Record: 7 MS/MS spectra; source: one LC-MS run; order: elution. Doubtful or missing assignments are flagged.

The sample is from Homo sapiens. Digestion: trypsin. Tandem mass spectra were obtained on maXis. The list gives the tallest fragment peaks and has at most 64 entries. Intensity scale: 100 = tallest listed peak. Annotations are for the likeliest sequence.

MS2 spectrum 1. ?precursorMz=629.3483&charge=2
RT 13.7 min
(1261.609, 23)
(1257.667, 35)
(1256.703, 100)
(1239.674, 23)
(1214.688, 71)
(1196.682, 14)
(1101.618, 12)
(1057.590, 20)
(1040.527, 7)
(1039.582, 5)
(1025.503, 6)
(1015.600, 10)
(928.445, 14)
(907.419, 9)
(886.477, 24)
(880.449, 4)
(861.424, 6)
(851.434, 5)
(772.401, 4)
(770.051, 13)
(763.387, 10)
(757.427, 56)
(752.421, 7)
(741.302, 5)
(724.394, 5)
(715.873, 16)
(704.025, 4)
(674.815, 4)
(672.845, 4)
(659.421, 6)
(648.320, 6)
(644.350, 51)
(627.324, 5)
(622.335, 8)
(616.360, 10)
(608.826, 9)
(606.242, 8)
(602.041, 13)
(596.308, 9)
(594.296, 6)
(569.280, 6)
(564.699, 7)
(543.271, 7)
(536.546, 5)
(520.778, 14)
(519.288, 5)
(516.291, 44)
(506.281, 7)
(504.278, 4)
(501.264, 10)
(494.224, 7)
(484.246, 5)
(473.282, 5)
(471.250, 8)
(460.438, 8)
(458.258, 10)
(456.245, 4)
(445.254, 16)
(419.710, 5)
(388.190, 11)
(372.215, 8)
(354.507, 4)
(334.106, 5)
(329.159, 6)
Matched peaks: 445.254 = y4, 484.246 = b4-NH3, 501.264 = b4, 516.291 = y5, 520.778 = y9-NH3^2, 627.324 = y6-NH3, 644.350 = y6, 757.427 = y7, 886.477 = y8
Ranked matches: {"LSK[+43.0058]ELQAAQAR": "80%", "[+43.0058]-LSKELQAAQAR": "10%"}
Taxon: Homo sapiens

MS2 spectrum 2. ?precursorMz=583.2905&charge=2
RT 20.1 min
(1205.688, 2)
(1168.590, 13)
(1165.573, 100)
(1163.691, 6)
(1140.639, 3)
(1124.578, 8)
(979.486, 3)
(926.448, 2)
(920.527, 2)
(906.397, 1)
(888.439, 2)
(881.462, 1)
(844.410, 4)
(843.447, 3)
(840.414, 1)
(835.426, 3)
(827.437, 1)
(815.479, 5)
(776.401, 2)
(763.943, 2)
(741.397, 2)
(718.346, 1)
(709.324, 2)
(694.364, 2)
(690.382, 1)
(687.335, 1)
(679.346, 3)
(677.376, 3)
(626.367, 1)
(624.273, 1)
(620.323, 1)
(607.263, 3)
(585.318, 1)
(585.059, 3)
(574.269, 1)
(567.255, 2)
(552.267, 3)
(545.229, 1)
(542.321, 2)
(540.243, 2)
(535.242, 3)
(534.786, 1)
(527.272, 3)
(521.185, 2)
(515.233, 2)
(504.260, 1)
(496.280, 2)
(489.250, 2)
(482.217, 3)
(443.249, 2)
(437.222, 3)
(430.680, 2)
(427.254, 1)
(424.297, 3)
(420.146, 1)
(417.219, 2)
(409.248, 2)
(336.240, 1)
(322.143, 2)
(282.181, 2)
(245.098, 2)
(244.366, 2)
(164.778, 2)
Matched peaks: 515.233 = b3, 844.410 = b6, 979.486 = y7, 1165.573 = parent
Ranked matches: {"WRD[+57.0215]SLEFR": "15%", "[+57.0215]-WRDSLEFR": "10%"}

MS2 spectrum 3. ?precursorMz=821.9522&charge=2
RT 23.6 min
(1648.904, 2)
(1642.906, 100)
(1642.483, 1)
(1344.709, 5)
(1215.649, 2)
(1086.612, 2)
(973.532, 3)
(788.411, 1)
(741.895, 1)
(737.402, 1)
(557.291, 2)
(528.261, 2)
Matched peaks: 557.291 = b4, 788.411 = y6, 973.532 = y8, 1086.612 = y9, 1215.649 = y10, 1344.709 = y11, 1642.906 = parent
Ranked matches: {"[+57.0215]-LKEEIGKELEELR": "25%", "LK[+57.0215]EEIGKELEELR": "15%"}

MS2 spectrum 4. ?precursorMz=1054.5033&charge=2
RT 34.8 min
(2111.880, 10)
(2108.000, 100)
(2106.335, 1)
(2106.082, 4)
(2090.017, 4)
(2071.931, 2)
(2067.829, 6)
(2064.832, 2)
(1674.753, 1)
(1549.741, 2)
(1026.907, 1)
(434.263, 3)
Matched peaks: 434.263 = y4, 1549.741 = y13, 1674.753 = b14, 2108.000 = parent
Ranked matches: {"GWVTDGFSSLKDYW[+31.9898]STVK": "30%"}

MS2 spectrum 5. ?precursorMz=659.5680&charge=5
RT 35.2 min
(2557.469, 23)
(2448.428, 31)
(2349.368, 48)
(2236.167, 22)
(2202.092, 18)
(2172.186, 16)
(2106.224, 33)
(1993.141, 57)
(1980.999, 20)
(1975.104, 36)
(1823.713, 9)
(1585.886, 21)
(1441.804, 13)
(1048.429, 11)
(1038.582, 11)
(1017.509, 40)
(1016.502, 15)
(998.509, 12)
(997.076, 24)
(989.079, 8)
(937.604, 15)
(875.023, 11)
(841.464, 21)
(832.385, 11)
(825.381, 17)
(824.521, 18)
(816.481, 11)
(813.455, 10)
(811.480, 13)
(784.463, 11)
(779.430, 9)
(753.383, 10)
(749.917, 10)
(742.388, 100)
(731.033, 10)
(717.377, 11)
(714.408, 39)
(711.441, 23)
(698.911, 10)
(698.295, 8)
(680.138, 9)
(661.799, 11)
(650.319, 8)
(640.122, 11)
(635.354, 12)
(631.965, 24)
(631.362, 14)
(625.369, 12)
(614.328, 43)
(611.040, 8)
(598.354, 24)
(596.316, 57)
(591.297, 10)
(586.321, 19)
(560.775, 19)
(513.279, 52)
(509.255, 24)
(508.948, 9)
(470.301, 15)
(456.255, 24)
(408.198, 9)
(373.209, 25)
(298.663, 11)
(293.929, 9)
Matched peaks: no ion series assigned
Ranked matches: unknown

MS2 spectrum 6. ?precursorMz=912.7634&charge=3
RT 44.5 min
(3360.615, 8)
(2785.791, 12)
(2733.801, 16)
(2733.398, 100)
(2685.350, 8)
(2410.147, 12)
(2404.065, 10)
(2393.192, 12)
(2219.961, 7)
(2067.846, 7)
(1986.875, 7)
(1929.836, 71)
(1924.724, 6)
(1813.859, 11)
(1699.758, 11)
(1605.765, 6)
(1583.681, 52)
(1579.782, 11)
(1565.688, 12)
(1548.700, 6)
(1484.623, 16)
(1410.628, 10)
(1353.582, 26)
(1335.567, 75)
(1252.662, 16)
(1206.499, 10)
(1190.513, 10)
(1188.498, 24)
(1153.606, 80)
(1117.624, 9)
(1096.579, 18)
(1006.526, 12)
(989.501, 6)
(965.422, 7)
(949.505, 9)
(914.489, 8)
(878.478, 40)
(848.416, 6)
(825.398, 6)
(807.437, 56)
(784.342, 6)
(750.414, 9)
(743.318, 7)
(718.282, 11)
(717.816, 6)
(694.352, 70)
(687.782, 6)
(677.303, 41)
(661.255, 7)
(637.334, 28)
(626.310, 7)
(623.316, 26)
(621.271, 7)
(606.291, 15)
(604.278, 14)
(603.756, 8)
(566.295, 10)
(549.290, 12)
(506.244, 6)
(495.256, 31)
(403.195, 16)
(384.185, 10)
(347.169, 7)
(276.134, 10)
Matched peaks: no ion series assigned
Ranked matches: no confident match

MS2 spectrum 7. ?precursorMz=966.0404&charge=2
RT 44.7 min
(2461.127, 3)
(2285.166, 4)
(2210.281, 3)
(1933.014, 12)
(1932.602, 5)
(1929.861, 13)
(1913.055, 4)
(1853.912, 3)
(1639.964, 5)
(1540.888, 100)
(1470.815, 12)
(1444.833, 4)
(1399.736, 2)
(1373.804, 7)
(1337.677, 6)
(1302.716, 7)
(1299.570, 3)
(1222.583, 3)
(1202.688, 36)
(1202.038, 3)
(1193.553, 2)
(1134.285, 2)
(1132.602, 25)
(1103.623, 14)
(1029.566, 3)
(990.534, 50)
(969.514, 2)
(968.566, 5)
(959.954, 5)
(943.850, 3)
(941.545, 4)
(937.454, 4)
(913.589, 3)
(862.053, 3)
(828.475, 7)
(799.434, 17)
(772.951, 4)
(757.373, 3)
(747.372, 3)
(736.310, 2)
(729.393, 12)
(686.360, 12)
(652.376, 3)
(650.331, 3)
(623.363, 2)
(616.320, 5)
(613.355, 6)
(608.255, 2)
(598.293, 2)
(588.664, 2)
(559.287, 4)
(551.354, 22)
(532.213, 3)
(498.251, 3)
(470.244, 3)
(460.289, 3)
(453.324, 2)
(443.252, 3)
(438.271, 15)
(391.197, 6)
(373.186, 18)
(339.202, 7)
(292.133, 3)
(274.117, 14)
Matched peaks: 274.117 = b2-H2O, 292.133 = b2, 339.202 = int(PAGI), 373.186 = b3-H2O, 391.197 = b3, 438.271 = int(PAGIV), 460.289 = y4, 470.244 = b4-H2O, 551.354 = int(PAGIVI), 559.287 = b5, 598.293 = b6-H2O, 616.320 = b6, 729.393 = b7, 828.475 = b8, 941.545 = b9, 990.534 = y9, 1103.623 = y10, 1202.688 = y11, 1540.888 = y15, 1639.964 = y16
Ranked matches: {"[+57.0215]-FSVPAGIVIPSFQALTAR": "40%"}